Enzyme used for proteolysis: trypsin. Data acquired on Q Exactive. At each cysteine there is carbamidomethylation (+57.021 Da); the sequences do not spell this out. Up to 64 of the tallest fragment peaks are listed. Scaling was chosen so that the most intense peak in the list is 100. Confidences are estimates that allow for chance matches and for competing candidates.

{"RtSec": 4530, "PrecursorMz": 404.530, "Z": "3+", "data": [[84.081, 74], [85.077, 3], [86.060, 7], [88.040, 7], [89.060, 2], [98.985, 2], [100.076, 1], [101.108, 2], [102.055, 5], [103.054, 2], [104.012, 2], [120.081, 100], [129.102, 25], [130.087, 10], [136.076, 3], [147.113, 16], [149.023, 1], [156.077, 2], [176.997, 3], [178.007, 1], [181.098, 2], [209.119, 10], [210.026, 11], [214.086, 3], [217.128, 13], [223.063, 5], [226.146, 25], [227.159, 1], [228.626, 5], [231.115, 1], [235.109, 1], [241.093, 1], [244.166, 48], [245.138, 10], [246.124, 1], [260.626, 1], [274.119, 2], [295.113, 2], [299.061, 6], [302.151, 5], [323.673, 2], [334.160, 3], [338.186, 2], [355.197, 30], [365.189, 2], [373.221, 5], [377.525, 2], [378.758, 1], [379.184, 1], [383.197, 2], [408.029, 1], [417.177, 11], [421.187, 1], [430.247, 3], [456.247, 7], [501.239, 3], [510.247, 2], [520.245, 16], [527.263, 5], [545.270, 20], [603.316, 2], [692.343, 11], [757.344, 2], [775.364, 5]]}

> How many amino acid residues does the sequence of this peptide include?
10 amino acid residues.

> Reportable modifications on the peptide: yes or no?
Yes: oxidation on M7.

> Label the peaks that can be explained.
  84.081 imm K-NH3
  88.040 imm D
  101.108 a1
  102.055 imm E
  120.081 imm F
  129.102 y1-H2O
  130.087 y1-NH3
  147.113 y1
  228.626 y4-CH4SO(2+)
  244.166 y2
  260.626 y4(2+)
  295.113 int(FM[Oxidation])
  302.151 int(PFG)
  334.160 y5(2+)
  355.197 y3-H2O
  373.221 b3
  383.197 precursor-CH4SO(3+)
  417.177 int(PFGD)
  430.247 b4
  456.247 y4-CH4SO
  520.245 y4
  527.263 b5-H2O
  545.270 b5
  603.316 y5-CH4SO
  692.343 b6
  775.364 y7-CH4SO

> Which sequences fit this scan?
- KPFGDFM[Oxidation]EPK - 0.99

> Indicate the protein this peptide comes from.
Peroxisome proliferator-activated receptor gamma (PPARG, P37231), residues 386 to 395.